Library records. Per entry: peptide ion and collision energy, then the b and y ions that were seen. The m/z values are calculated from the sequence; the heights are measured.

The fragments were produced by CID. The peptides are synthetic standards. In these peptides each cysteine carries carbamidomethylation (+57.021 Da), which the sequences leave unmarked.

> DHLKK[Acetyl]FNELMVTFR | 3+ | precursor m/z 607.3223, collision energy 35
  mass=653.34 | relInt=100 | label=y5
  mass=584.31 | relInt=80 | label=b9++
  mass=522.30 | relInt=63 | label=y4
  mass=784.44 | relInt=45 | label=y12++
  mass=527.77 | relInt=35 | label=b8++
  mass=423.24 | relInt=31 | label=y3
  mass=649.83 | relInt=31 | label=b10++
  mass=766.43 | relInt=30 | label=y6
  mass=727.89 | relInt=22 | label=y11++
  mass=699.37 | relInt=17 | label=b11++
  mass=253.09 | relInt=16 | label=b2
  mass=366.18 | relInt=11 | label=b3
  mass=895.47 | relInt=10 | label=y7
  mass=664.38 | relInt=9 | label=b5
  mass=578.79 | relInt=7 | label=y9++
  mass=811.45 | relInt=7 | label=b6
  mass=494.27 | relInt=6 | label=b4
  mass=505.26 | relInt=6 | label=y8++
  mass=322.19 | relInt=5 | label=y2
  mass=383.72 | relInt=5 | label=y6++
  mass=406.23 | relInt=5 | label=b6++
  mass=749.89 | relInt=5 | label=b12++
  mass=1009.51 | relInt=4 | label=y8
  mass=327.18 | relInt=3 | label=y5++
  mass=463.25 | relInt=3 | label=b7++
  mass=823.42 | relInt=3 | label=b13++
  mass=925.49 | relInt=3 | label=b7
  mass=1054.53 | relInt=3 | label=b8
  mass=175.12 | relInt=2 | label=y1
  mass=261.66 | relInt=2 | label=y4++
  mass=332.69 | relInt=2 | label=b5++
  mass=1167.62 | relInt=2 | label=b9
  mass=183.59 | relInt=1 | label=b3++
  mass=448.24 | relInt=1 | label=y7++
  mass=663.85 | relInt=1 | label=y10++

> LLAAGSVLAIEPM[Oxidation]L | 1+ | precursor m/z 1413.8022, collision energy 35
  mass=1038.62 | relInt=100 | label=b11
  mass=909.58 | relInt=38 | label=b10
  mass=796.49 | relInt=31 | label=b9
  mass=1282.71 | relInt=18 | label=b13
  mass=725.46 | relInt=10 | label=b8
  mass=802.44 | relInt=7 | label=y7
  mass=612.37 | relInt=6 | label=b7
  mass=689.35 | relInt=3 | label=y6
  mass=505.23 | relInt=2 | label=y4
  mass=1116.60 | relInt=2 | label=y11
  mass=1135.67 | relInt=2 | label=b12
  mass=1187.63 | relInt=2 | label=y12
  mass=1300.72 | relInt=2 | label=y13

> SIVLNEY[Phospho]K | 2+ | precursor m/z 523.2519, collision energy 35
  mass=845.38 | relInt=100 | label=y6
  mass=746.31 | relInt=58 | label=y5
  mass=633.23 | relInt=42 | label=y4
  mass=201.12 | relInt=32 | label=b2
  mass=300.19 | relInt=30 | label=b3
  mass=423.19 | relInt=28 | label=y6++
  mass=413.28 | relInt=15 | label=b4
  mass=390.14 | relInt=8 | label=y2
  mass=656.36 | relInt=3 | label=b6
  mass=373.66 | relInt=2 | label=y5++
  mass=899.39 | relInt=2 | label=b7
  mass=479.74 | relInt=1 | label=y7++

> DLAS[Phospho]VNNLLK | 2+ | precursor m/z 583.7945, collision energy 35
  mass=566.22 | relInt=100 | label=b5
  mass=907.39 | relInt=60 | label=b8
  mass=469.74 | relInt=43 | label=y8++
  mass=526.28 | relInt=37 | label=y9++
  mass=601.37 | relInt=34 | label=y5
  mass=867.43 | relInt=29 | label=y7
  mass=938.47 | relInt=26 | label=y8
  mass=229.12 | relInt=20 | label=b2
  mass=300.16 | relInt=15 | label=b3
  mass=373.28 | relInt=12 | label=y3
  mass=1020.48 | relInt=11 | label=b9
  mass=260.20 | relInt=10 | label=y2
  mass=487.32 | relInt=10 | label=y4
  mass=700.44 | relInt=9 | label=y6
  mass=467.15 | relInt=5 | label=b4
  mass=301.19 | relInt=4 | label=y5++
  mass=794.31 | relInt=3 | label=b7
  mass=350.72 | relInt=2 | label=y6++
  mass=434.22 | relInt=2 | label=y7++
  mass=680.27 | relInt=1 | label=b6

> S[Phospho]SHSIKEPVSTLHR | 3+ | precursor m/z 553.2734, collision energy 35
  mass=613.34 | relInt=100 | label=y5
  mass=633.86 | relInt=88 | label=y11++
  mass=405.24 | relInt=68 | label=y7++
  mass=526.31 | relInt=49 | label=y4
  mass=523.24 | relInt=42 | label=b9++
  mass=533.80 | relInt=36 | label=y9++
  mass=263.66 | relInt=30 | label=y4++
  mass=425.26 | relInt=28 | label=y3
  mass=809.46 | relInt=24 | label=y7
  mass=469.76 | relInt=19 | label=y8++
  mass=590.35 | relInt=16 | label=y10++
  mass=742.35 | relInt=15 | label=b13++
  mass=307.17 | relInt=14 | label=y5++
  mass=312.18 | relInt=12 | label=y2
  mass=712.41 | relInt=12 | label=y6
  mass=175.12 | relInt=11 | label=y1
  mass=720.31 | relInt=11 | label=b6
  mass=592.21 | relInt=9 | label=b5
  mass=473.71 | relInt=8 | label=b8++
  mass=617.28 | relInt=8 | label=b11++
  mass=673.82 | relInt=8 | label=b12++
  mass=849.35 | relInt=8 | label=b7
  mass=479.13 | relInt=6 | label=b4
  mass=356.71 | relInt=5 | label=y6++
  mass=392.10 | relInt=5 | label=b3
  mass=702.39 | relInt=5 | label=y12++
  mass=240.07 | relInt=3 | label=b4++
  mass=938.51 | relInt=3 | label=y8
  mass=1045.47 | relInt=3 | label=b9
  mass=213.13 | relInt=2 | label=y3++
  mass=196.55 | relInt=1 | label=b3++
  mass=296.61 | relInt=1 | label=b5++
  mass=360.66 | relInt=1 | label=b6++
  mass=745.91 | relInt=1 | label=y13++

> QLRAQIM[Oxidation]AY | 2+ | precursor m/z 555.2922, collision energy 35
  mass=464.76 | relInt=100 | label=b8++
  mass=429.24 | relInt=39 | label=b7++
  mass=857.47 | relInt=26 | label=b7
  mass=400.15 | relInt=25 | label=y3
  mass=710.43 | relInt=25 | label=b6
  mass=253.12 | relInt=21 | label=y2
  mass=597.35 | relInt=14 | label=b5
  mass=513.24 | relInt=13 | label=y4
  mass=182.08 | relInt=11 | label=y1
  mass=868.43 | relInt=7 | label=y7
  mass=398.25 | relInt=6 | label=b3
  mass=928.50 | relInt=5 | label=b8
  mass=712.33 | relInt=4 | label=y6
  mass=242.15 | relInt=2 | label=b2
  mass=355.72 | relInt=2 | label=b6++
  mass=469.29 | relInt=2 | label=b4
  mass=434.72 | relInt=1 | label=y7++
  mass=641.30 | relInt=1 | label=y5

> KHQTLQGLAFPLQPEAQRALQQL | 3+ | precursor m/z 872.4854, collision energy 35
  mass=731.91 | relInt=100 | label=b13++
  mass=1153.63 | relInt=54 | label=y10
  mass=1178.65 | relInt=52 | label=b21++
  mass=1114.62 | relInt=43 | label=b20++
  mass=746.42 | relInt=35 | label=y13++
  mass=1124.62 | relInt=28 | label=b10
  mass=819.95 | relInt=17 | label=y14++
  mass=562.81 | relInt=15 | label=b10++
  mass=1022.56 | relInt=15 | label=b18++
  mass=577.32 | relInt=14 | label=y10++
  mass=855.47 | relInt=13 | label=y15++
  mass=667.88 | relInt=12 | label=b12++
  mass=1058.08 | relInt=11 | label=b19++
  mass=977.55 | relInt=10 | label=b9
  mass=844.96 | relInt=8 | label=b15++
  mass=1462.82 | relInt=8 | label=b13
  mass=856.50 | relInt=7 | label=y7
  mass=611.34 | relInt=6 | label=b11++
  mass=944.51 | relInt=6 | label=b17++
  mass=728.44 | relInt=5 | label=y6
  mass=906.52 | relInt=5 | label=b8
  mass=1491.83 | relInt=5 | label=y13
  mass=736.41 | relInt=4 | label=b6
  mass=780.44 | relInt=4 | label=b14++
  mass=927.54 | relInt=4 | label=y8
  mass=1281.69 | relInt=4 | label=y11
  mass=1334.76 | relInt=4 | label=b12
  mass=388.22 | relInt=3 | label=y3
  mass=489.28 | relInt=3 | label=b9++
  mass=572.34 | relInt=3 | label=y5
  mass=793.43 | relInt=3 | label=b7
  mass=501.30 | relInt=2 | label=y4
  mass=608.35 | relInt=2 | label=b5
  mass=641.35 | relInt=2 | label=y11++
  mass=940.52 | relInt=2 | label=y17++
  mass=1004.55 | relInt=2 | label=y18++
  mass=1056.58 | relInt=2 | label=y9
  mass=1061.09 | relInt=2 | label=y19++
  mass=1242.68 | relInt=2 | label=b22++
  mass=1244.18 | relInt=2 | label=y22++

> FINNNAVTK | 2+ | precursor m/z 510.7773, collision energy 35
  mass=760.39 | relInt=100 | label=y7
  mass=261.16 | relInt=20 | label=b2
  mass=646.35 | relInt=11 | label=y6
  mass=248.16 | relInt=8 | label=y2
  mass=347.23 | relInt=4 | label=y3
  mass=375.20 | relInt=4 | label=b3
  mass=532.31 | relInt=4 | label=y5
  mass=380.70 | relInt=3 | label=y7++
  mass=418.27 | relInt=3 | label=y4
  mass=773.39 | relInt=3 | label=b7
  mass=873.48 | relInt=3 | label=y8
  mass=874.44 | relInt=3 | label=b8
  mass=489.25 | relInt=2 | label=b4
  mass=603.29 | relInt=2 | label=b5
  mass=674.33 | relInt=2 | label=b6